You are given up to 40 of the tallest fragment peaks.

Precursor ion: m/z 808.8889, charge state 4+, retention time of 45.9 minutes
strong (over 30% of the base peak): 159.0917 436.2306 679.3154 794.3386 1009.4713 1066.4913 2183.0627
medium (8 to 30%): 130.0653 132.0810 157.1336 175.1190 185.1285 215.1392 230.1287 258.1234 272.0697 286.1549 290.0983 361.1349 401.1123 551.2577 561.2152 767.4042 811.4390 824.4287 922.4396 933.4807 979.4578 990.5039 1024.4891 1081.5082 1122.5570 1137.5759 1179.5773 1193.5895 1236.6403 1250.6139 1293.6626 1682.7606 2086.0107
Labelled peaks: {"y1 +R": 175.1190, "y3 +FN": 436.2306, "y4 +D": 551.2577, "y5 +Q": 679.3154, "y6 +D": 794.3386, "y7 +K[+57.0215]": 979.4578, "y8 +S": 1066.4913, "y9 +L": 1179.5773, "y10 +A": 1250.6139, "b2 +LA": 185.1285, "b8": 767.4042, "b10 +PC[+57.0215]": 1024.4891, "b11 +L": 1137.5759, "b12 +V": 1236.6403, "a2": 157.1336, "WA-CO internal": 230.1287, "WA internal": 258.1234, "VW internal": 286.1549, "SSD internal": 290.0983, "ASSD internal": 361.1349, "imm. W": 159.0917}
Assignment: LAVTTHGSPC[+57.0215]LVWASSDAEALSK[+57.0215]DQDFNR
Certainty: 30%
Other candidates: LAVTTH[+57.0215]GSPC[+57.0215]LVWASSDAEALSKDQDFNR - 15%; LAVTTHGSPC[+57.0215]LVWASSDAE[+57.0215]ALSKDQDFNR - 10%
Precursor neutral mass: 3231.526 Da

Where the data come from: Sample organism: Equus caballus. Experimental condition: material: synovial fluid; health: osteochondrosis; extract: ProteoMiner low-abundance protein enrichment, on-bead tryptic digest. Digested with trypsin. Instrument = Q Exactive.